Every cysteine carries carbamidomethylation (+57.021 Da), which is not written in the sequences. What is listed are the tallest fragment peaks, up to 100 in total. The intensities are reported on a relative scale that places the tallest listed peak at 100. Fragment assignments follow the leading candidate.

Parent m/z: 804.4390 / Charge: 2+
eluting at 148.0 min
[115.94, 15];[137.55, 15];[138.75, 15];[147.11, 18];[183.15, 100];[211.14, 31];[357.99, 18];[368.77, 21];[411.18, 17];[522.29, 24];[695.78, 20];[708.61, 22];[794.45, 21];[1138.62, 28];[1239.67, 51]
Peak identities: 147.11 (y1), 522.29 (y4), 1138.62 (y10), 1239.67 (y11)
Top hit: GTPITTMLATVLFDK
P(correct): 90%
Mods: none
Precursor error: -0.4 ppm
Bond coverage: 4 of 14
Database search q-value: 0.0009
Species: Sparus aurata
Observed mass: 1606.863 Da

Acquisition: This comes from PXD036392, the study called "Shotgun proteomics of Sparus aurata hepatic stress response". The sample was sourced from Sparus aurata. Proteolysis was carried out with trypsin. Mass spectrometer: Q Exactive.